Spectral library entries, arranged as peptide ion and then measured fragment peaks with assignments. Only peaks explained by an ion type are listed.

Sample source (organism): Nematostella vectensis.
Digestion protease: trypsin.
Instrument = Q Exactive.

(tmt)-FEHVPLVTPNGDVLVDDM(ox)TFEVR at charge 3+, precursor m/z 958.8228
110.071	25	imm(H)
112.087	6	imm(R-NH3)
120.081	7	imm(F)
175.118	16	y1
183.149	29	int(PL-CO)
201.123	4	int(VT)
211.143	34	int(PL)
212.102	12	int(PN)
230.169	22	intact tag
269.123	5	int(PNG)
274.186	13	y2
310.211	9	int(VPL)
377.238	4	b1
384.150	22	int(PNGD)
483.218	5	int(PNGDV)
506.280	20	b2
550.297	4	y4
615.343	14	a3
643.337	86	b3
651.341	4	y5
714.411	18	a4
734.381	10	y6-CH4SO
742.406	100	b4
839.459	15	b5
849.406	8	y7-CH4SO
913.405	4	y7
924.548	6	a6
952.543	22	b6
964.433	11	y8-CH4SO
1028.433	8	y8
1051.613	9	b7
1063.503	12	y9-CH4SO
1127.498	8	y9
1134.647	9	b8-H2O
1176.586	9	y21-NH3^2
1240.583	5	y10
1275.658	6	y11-CH4SO
1658.791	5	y15-CH4SO
Conf.: almost certain, 99%